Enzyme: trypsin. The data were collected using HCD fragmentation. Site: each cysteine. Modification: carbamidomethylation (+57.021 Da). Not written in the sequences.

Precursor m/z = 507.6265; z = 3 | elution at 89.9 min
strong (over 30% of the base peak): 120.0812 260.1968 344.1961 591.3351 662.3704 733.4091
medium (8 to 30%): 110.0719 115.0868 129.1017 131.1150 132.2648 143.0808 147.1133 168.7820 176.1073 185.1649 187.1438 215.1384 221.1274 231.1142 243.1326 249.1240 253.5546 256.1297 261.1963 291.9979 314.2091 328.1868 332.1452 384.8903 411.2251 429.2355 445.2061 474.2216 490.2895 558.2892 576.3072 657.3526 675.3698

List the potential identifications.
FTLVDVIAATTELK [99%]

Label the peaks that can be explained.
120.0812 F immonium | 733.4091 y7+ | 662.3704 y6+ | 591.3351 y5+ | 344.1961 b3-H2O+ | 260.1968 y2+ | 328.1868 LVD internal | 129.1017 y1-H2O+ | 147.1133 y1+ | 576.3072 b5+ | 115.0868 AA-CO internal | 490.2895 y4+ | 215.1384 TL internal | 249.1240 b2+ | 558.2892 b5-H2O+ | 221.1274 a2+ | 657.3526 b6-H2O+ | 231.1142 b2-H2O+ | 187.1438 TL-CO internal | 429.2355 TLVD internal | 675.3698 b6+ | 314.2091 TLV internal | 332.1452 TTE internal | 143.0808 AA internal | 243.1326 EL internal

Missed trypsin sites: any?
Missed cleavages: none.

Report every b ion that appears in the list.
b2, b5 and b6.

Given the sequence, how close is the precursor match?
The calculated m/z equals 507.6239; accordingly, the error equals +5.2 ppm.

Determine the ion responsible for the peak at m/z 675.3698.
m/z 675.3698 is assigned as b6+, that is, the first 6 residues (FTLVDV), charge 1+.